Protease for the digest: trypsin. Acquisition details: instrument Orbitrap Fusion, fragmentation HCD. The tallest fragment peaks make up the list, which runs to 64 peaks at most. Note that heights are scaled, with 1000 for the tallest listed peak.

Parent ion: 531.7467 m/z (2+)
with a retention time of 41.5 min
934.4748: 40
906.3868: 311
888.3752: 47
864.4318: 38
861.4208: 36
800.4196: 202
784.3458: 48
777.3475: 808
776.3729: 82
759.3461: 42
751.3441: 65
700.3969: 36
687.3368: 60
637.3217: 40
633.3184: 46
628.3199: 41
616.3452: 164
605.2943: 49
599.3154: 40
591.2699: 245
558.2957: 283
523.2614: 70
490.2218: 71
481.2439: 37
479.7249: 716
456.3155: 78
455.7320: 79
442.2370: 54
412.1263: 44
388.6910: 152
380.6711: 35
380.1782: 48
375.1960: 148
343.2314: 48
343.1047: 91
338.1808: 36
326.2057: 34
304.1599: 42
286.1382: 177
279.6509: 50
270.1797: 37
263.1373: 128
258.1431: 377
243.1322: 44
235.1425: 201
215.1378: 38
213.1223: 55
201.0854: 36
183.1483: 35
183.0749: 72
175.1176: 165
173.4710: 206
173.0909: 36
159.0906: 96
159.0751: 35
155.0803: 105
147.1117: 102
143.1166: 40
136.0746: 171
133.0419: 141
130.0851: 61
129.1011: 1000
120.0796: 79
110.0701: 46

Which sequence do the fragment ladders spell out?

Precursor record: m/z 531.7467 | charge 2+ | neutral mass 1061.479 Da.

y series (read from the C-terminus; start 19.018, water plus a proton):
y1 175.1176: +156.0998 = R
y2 304.1599: +129.0423 = E
y3 375.1960: +71.0361 = A
y4 490.2218: +115.0258 = D
y5 591.2699: +101.0481 = T
y6 777.3475: +186.0776 = W
y7 906.3868: +129.0393 = E
Delta (MH+ - last y): 156.10 = V with the terminal +57.02

b-ion series, N-terminus onward, starting at 1.007 (a proton):
b2 286.1382: +285.1309 = tentatively E + R, or V + W, order unknown
b? 888.3752: +602.2370 = a stretch of undetermined residues
What remains between the final b ion and the whole peptide (MH+, less water)? 156.10 = R

(cam)-VEWTDAER, calculated mass 1061.478 Da, is the peptide that was matched.

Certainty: very likely
Peak labels:
ion	m/z
a1	129.1011
immonium W	159.0906
internal AE-CO	173.0909
y1	175.1176
internal AE-H2O	183.0749
internal AE	201.0854
a2	258.1431
b2	286.1382
y2	304.1599
y3	375.1960
y4	490.2218
y5	591.2699
y6	777.3475
b7	888.3752
y7	906.3868